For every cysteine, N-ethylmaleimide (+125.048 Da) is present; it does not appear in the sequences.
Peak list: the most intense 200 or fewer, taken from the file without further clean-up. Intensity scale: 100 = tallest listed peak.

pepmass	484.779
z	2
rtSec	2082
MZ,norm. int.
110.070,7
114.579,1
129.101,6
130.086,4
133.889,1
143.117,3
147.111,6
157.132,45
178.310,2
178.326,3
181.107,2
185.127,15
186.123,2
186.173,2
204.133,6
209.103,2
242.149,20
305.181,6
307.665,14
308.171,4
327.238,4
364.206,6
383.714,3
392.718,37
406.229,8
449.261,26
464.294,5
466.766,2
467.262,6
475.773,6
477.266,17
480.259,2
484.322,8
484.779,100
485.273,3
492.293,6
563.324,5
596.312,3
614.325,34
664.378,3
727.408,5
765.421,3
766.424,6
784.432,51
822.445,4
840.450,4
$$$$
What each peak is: 147.111 (y1 +K) | 204.133 (y2 +G) | 305.181 (y3 +T) | 406.229 (y4 +T) | 477.266 (y5 +A) | 614.325 (y6 +H) | 307.665 (y6^2+) | 727.408 (y7 +L) | 364.206 (y7^2+) | 784.432 (y8 +G) | 392.718 (y8^2+) | 449.261 (y9^2+ +L) | 185.127 (b2 +AL) | 242.149 (b3 +G) | 492.293 (b5 +LH) | 563.324 (b6 +A) | 664.378 (b7 +T) | 765.421 (b8 +T) | 822.445 (b9 +G) | 129.101 (y1-18) | 130.086 (y1-17) | 186.123 (y2-18) | 596.312 (y6-18) | 766.424 (y8-18) | 383.714 (y8-18^2+) | 157.132 (a2) | 464.294 (a5) | 475.773 (precursor-18^2+) | 484.779 (precursor^2+) | 181.107 (internal HA-28) | 209.103 (internal HA) | 308.171 (internal GLH) | 110.070 (imm H)
Match: ALGLHATTGK
Estimated confidence: confident, 99%
PTMs: none
Calculated monoisotopic mass: 967.5451 Da
Share of listed intensity explained: 92%
Bonds covered: 9 of 9
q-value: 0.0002
Residues whose order the peaks leave open: none

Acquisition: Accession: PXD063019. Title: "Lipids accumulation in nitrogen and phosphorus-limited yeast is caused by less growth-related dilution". Species in the dataset: Yarrowia lipolytica and Rhodotorula toruloides. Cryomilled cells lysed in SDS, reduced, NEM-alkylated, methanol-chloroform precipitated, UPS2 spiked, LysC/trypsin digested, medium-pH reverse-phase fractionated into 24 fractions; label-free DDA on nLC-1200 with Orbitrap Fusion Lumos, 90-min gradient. The sample: strain: IFO0880; material: cells; method: label-free data-dependent acquisition, Orbitrap Fusion Lumos. Proteolysis: trypsin. The spectra were recorded with HCD fragmentation.